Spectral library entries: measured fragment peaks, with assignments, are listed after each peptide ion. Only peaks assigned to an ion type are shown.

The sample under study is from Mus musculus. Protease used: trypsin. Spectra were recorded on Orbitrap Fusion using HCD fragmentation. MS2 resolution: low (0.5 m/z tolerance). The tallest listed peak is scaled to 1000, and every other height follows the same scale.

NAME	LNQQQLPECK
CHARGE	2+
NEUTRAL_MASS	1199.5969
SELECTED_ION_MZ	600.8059
# 质荷比;相对强度;归属
129.12;358;y1-H2O
147.12;201;y1
211.14;158;b2-NH3
228.13;199;b2
250.13;297;y2
339.25;134;b3-NH3
356.17;97;b3
476.28;1000;y4
477.28;324;y4 M+1
484.26;108;b4
589.35;297;y5
717.38;397;y6
718.39;219;y6 M+1
828.38;145;y7-NH3
845.46;159;y7
973.56;146;y8
974.50;105;y8 M+1
1087.60;87;y9
1088.56;46;y9 M+1
Confidence in the match: very high, 99%

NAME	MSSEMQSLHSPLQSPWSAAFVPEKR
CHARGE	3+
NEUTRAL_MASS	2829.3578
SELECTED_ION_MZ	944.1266
# 质荷比;相对强度;归属
159.05;445;immonium W
175.14;397;y1
201.07;234;b2-H2O
286.17;257;y2-NH3
303.20;381;y2
414.30;139;y3-H2O
417.18;211;b4-H2O
423.96;273;y7^2+
529.31;1000;y4
530.31;384;y4 M+1
628.35;507;y5
629.42;236;y5 M+1
644.45;945;y11^2+
763.51;439;b14-H2O^2+
775.45;942;y6
776.50;378;y6 M+1
846.53;917;y7
847.43;309;y7 M+1
871.52;281;y23^3+
900.69;457;y16^2+
917.58;869;y8
1004.59;796;y9
1005.64;352;y9 M+1
1031.56;329;b9
1069.34;459;y19^2+
1118.53;399;b10
1190.67;431;y10
1191.64;340;y10 M+1
1287.71;606;y11
1288.71;459;y11 M+1
1306.63;172;y23^2+
1328.62;246;b12 or b24^2+
1374.76;271;y12
1456.70;173;b13
1525.59;57;b14-H2O
1543.79;146;b14
1544.81;57;b14 M+1
Confidence in the match: very high, 99%

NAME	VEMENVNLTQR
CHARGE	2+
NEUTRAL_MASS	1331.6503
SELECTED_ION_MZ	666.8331
# 质荷比;相对强度;归属
157.08;84;y1-H2O
175.09;271;y1
201.13;695;a2
229.14;1000;b2
303.20;134;y2
360.17;101;b3
387.23;55;y3-NH3
404.30;431;y3
405.22;91;y3 M+1
517.33;208;y4
553.09;118;y9^2+
631.39;994;y5
632.54;440;y5 M+1
730.47;411;y6
731.50;172;y6 M+1
798.29;467;b7-H2O
844.51;775;y7
845.52;377;y7 M+1
956.55;100;y8-NH3
973.55;709;y8
974.53;371;y8 M+1
1087.57;94;y9-NH3
1088.60;79;y9-NH3 M+1
1104.56;845;y9
1105.57;556;y9 M+1
1215.64;35;y10-H2O
1216.65;64;y10-NH3
1233.61;118;y10
1234.60;70;y10 M+1
Confidence in the match: very high, 99%

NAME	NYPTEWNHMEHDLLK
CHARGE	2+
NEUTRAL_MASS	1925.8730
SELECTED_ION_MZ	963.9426
# 质荷比;相对强度;归属
129.14;238;y1-H2O
136.14;172;immonium Y
147.15;94;y1
159.13;106;immonium W
250.12;366;a2
260.27;133;y2
373.29;85;y3
375.26;68;b3
471.31;57;y4-NH3
488.33;79;y4
625.51;91;y5
754.58;84;y6
825.74;1000;y13^2+
955.28;276;prec-H2O^2+
1022.51;140;y8
1023.52;98;y8 M+1
1136.58;135;y9
1322.64;94;y10
1323.68;75;y10 M+1
1422.63;13;b11-NH3
1451.67;14;y11
1650.78;32;b13-NH3
1651.77;13;b13-NH3 M+1
Confidence in the match: very high, 99%

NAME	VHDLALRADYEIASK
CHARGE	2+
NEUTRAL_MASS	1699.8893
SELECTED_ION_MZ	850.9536
# 质荷比;相对强度;归属
129.12;689;y1-H2O
147.09;509;y1
234.18;828;y2
237.12;588;b2
305.22;1000;y3
352.13;299;b3
418.32;332;y4
642.27;796;b11^2+
649.50;257;b6
699.16;744;b12^2+
734.61;687;b13^2+
801.73;716;y14^2+
842.25;634;prec-H2O^2+
963.51;385;a9
991.55;545;b9
992.55;329;b9 M+1
1283.68;649;b11
1396.72;326;b12
1397.72;322;b12 M+1
1464.77;169;y13
1465.74;154;y13 M+1
1467.73;195;b13
Confidence in the match: very high, 99%